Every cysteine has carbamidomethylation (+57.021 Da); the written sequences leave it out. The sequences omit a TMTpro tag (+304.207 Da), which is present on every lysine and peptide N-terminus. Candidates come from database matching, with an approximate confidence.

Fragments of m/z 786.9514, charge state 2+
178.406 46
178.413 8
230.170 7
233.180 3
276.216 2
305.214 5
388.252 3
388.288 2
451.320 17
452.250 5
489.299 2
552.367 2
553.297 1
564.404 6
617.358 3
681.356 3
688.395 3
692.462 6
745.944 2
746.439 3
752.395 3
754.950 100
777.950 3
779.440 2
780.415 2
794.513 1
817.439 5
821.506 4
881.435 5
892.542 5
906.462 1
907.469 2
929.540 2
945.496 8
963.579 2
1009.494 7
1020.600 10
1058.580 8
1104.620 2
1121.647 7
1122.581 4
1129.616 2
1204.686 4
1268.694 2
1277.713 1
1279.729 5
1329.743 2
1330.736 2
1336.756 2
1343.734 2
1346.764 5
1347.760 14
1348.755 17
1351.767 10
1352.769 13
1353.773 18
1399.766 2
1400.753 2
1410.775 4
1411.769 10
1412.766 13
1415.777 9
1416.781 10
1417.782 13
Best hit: M[Oxidation]TGAAEQIK (prob. 99%)
Modifications: oxidation on M1
Monoisotopic mass: 1571.8838 Da
Error: +2.8 ppm
Matched intensity: 47%
Backbone bonds with an ion: 8 of 8
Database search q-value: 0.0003
Specificity: one end was not made by the enzyme
Peak annotations:
mz,ion
305.214,tag ion
451.320,y1
452.250,b1
489.299,b2-CH4SO
553.297,b2
564.404,y2
617.358,b4-CH4SO
681.356,b4
688.395,b5-CH4SO
692.462,y3
752.395,b5
754.950,p-CH4SO++
777.950,p-H2O++
817.439,b6-CH4SO
821.506,y4
881.435,b6
892.542,y5
945.496,b7-CH4SO
963.579,y6
1009.494,b7
1020.600,y7
1058.580,b8-CH4SO
1104.620,y8-NH3
1121.647,y8
1122.581,b8

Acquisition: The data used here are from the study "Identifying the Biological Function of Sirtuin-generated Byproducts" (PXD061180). The biological material was derived from Homo sapiens. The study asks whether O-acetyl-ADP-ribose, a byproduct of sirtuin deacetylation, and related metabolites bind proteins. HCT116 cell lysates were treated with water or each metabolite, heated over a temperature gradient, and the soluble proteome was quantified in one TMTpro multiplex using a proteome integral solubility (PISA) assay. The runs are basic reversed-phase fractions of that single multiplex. The sample: strain: HCT116; material: cell lysate; extract: soluble fraction after 48-58 °C heat gradient; multiplexed treatments: water control, O-acetyl-ADP-ribose, ADP-ribose, nicotinamide, NAD, AMP (1 mM each). Digestion enzyme: trypsin. Mass spectrometer: Orbitrap Fusion Lumos. Fragmentation method: HCD.